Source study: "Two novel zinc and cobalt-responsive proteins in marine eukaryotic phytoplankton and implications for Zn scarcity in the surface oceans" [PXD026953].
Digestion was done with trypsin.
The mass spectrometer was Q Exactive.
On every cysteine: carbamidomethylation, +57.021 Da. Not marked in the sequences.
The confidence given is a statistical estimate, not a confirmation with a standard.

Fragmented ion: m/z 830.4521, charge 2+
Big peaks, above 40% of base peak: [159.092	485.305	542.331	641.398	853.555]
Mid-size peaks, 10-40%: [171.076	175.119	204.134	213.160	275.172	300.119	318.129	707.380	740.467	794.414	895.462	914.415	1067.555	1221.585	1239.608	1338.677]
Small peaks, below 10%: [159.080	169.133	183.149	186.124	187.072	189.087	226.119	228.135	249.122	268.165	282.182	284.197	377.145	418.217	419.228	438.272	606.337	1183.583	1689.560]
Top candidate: STEFDNILVVGPIAGK
Est. probability: 99%
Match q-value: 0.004 | Observed mass: 1658.890 Da | Peptide ends: one end was not made by the enzyme | Stretches of unproven order: S1-T2, F4-I7, P12-I13, G15-K16
Peak annotations: 171.076 (b2-H2O), 186.124 (y2-H2O), 189.087 (b2), 204.134 (y2), 213.160 (internal LV), 228.135 (internal NI), 268.165 (internal GPI), 275.172 (y3), 282.182 (internal PIA), 300.119 (b3-H2O), 318.129 (b3), 377.145 (internal FDN), 485.305 (y5), 542.331 (y6), 641.398 (y7), 740.467 (y8), 853.555 (y9)